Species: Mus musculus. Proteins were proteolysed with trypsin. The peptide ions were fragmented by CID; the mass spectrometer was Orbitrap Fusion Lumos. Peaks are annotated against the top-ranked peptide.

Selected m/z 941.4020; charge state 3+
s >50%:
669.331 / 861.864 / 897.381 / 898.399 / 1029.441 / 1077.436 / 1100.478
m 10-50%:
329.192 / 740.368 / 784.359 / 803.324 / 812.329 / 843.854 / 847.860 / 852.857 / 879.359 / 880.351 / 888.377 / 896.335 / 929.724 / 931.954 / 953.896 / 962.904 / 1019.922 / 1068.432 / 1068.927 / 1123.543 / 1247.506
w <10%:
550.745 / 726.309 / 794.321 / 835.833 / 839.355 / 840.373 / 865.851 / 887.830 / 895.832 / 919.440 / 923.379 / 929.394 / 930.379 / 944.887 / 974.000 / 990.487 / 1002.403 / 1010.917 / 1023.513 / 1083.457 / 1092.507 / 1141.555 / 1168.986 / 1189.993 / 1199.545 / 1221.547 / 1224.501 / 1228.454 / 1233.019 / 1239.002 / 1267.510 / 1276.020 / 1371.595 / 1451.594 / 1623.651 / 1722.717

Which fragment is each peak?
- y_3, 329.192
- y_10^2, 550.745
- y_6, 669.331
- b_14^2, 726.309
- y_7, 784.359
- b_16-H2O^2, 803.324
- b_16^2, 812.329
- b_17-H2O^2, 852.857
- b_17^2, 861.864
- y_16^2, 865.851
- b_18-H2O^2, 888.377
- b_18^2, 897.381
- y_8, 898.399
- y_17^2, 930.379
- b_19-H2O^2, 953.896
- b_19^2, 962.904
- b_20-H2O^2, 1010.917
- b_20^2, 1019.922
- y_9, 1029.441
- b_21-H2O^2, 1068.432
- b_21-NH3^2, 1068.927
- b_21^2, 1077.436
- y_10-NH3, 1083.457
- b_11, 1092.507
- y_10, 1100.478
- y_21^2, 1168.986
- b_23^2, 1189.993
- y_11, 1199.545
- b_12, 1221.547
- y_22-NH3^2, 1224.501
- y_22^2, 1233.019
- b_24-NH3^2, 1239.002
- b_24^2, 1247.506
- b_25-NH3^2, 1267.510
- b_25^2, 1276.020
- y_13, 1371.595
- b_14, 1451.594
- b_16, 1623.651
- b_17, 1722.717

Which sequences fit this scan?
  GGSGVQSSRFEEDDGDVAMNDPQDGPR - almost certain

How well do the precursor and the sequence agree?
-0.1 ppm, based on a calculated m/z of 941.4021.

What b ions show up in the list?
b11, b12, b14, b16, b17, b18, b19, b20, b21, b23, b24 and b25.

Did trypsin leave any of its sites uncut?
1, after R9.